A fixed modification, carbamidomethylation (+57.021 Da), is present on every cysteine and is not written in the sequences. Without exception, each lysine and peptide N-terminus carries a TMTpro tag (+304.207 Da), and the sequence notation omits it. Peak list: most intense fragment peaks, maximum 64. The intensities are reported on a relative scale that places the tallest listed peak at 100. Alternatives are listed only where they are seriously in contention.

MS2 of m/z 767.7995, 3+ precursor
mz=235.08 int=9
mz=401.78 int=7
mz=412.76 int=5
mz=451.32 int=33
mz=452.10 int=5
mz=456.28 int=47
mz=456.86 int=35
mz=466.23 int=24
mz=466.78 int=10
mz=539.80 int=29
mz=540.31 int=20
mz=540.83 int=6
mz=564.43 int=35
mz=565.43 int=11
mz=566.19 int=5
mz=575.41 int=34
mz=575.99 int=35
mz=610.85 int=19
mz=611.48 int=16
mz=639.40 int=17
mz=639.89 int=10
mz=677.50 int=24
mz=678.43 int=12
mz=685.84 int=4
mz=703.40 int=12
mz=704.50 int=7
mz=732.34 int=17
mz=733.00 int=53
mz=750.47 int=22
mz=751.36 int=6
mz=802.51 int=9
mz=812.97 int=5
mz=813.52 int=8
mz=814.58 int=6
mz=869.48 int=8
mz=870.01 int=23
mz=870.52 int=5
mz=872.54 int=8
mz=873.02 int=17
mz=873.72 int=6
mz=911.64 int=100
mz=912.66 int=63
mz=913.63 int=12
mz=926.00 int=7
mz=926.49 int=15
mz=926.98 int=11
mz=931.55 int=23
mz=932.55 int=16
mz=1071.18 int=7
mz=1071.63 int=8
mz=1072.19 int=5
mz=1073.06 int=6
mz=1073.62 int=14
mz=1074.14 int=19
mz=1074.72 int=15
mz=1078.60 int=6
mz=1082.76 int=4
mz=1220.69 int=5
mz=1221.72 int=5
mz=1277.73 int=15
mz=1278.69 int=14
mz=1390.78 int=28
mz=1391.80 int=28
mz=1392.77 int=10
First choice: GLEVVEFAAGIPHLLK (firm)
PTMs: only the fixed ones; Calculated monoisotopic mass: 2300.3753 Da; Share of listed intensity explained: 60%; Source protein: methylmalonate-semialdehyde dehydrogenase (CoA acylating) (KY5_7614, A0A291QM61); Residues the ladder does not order: G1-V4, P12-H13
Annotation:
- 401.78: b5²⁺
- 451.32: y1
- 456.28: y5²⁺
- 466.23: b6²⁺
- 539.80: b7²⁺
- 564.43: y2
- 565.43: y2 iso1
- 575.41: b8²⁺
- 610.85: b9²⁺
- 639.40: b10²⁺
- 677.50: y3
- 678.43: y3 iso1
- 685.84: y10²⁺
- 703.40: b4
- 750.47: y11²⁺
- 802.51: b5
- 812.97: b13²⁺
- 869.48: b14²⁺
- 911.64: y5
- 912.66: y5 iso1
- 926.49: b15²⁺
- 931.55: b6
- 932.55: b6 iso1
- 1078.60: b7
- 1220.69: b9
- 1277.73: b10
- 1278.69: b10 iso1
- 1390.78: b11
- 1391.80: b11 iso1

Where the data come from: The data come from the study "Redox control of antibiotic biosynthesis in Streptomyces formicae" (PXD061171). Origin (species): Streptomyces formicae. Recorded for this sample: material: whole-cell biomass; medium: SFM agar; time: 5 days growth. Digestion enzyme: trypsin. The mass spectrometer used was Orbitrap Eclipse, with CID as the fragmentation method. Fragment m/z values are accurate only to about 0.5.